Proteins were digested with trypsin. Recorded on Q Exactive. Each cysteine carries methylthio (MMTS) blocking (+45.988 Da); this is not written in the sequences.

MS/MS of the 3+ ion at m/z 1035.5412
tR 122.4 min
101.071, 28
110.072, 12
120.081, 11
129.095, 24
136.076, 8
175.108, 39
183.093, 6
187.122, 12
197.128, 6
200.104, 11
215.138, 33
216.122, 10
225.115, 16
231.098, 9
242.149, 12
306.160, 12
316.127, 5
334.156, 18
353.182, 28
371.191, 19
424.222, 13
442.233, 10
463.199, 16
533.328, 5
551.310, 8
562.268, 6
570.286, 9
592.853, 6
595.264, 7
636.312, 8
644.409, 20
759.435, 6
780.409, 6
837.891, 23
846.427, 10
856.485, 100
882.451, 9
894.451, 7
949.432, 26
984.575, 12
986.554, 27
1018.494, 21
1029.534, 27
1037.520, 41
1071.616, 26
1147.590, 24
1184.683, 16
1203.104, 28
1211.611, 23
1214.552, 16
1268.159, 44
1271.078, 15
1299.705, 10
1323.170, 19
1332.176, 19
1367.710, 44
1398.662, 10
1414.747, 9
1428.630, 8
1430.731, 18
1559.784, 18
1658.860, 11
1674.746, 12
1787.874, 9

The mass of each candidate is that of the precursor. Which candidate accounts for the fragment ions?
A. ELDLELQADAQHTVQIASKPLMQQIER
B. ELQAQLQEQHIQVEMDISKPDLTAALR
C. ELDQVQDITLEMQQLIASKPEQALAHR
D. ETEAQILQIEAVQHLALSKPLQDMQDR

B = ELQAQLQEQHIQVEMDISKPDLTAALR.

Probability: 0.99
Fragment ions: 644.41 (y(6)) | 759.44 (y(7)) | 856.49 (y(8)) | 984.58 (y(9)) | 1071.62 (y(10)) | 1184.68 (y(11)) | 592.85 (y(11)++) | 1299.71 (y(12)) | 1559.78 (y(14)) | 780.41 (y(14)++) | 1658.86 (y(15)) | 1147.59 (y(20)++) | 1211.61 (y(21)++) | 1268.16 (y(22)++) | 1332.18 (y(23)++) | 1367.71 (y(24)++) | 371.19 (b(3)) | 442.23 (b(4)) | 570.29 (b(5)) | 1203.10 (y(21)-NH3++) | 1323.17 (y(23)-H2O++) | 353.18 (b(3)-H2O) | 424.22 (b(4)-H2O) | 1787.87 (b(15)-H2O) | 894.45 (b(15)-H2O++) | 215.14 (a(2)) | 1029.53 (precursor-H2O+++) | 200.10 (int(QA)) | 242.15 (int(LQ)) | 101.07 (imm. Q) | 110.07 (imm. H)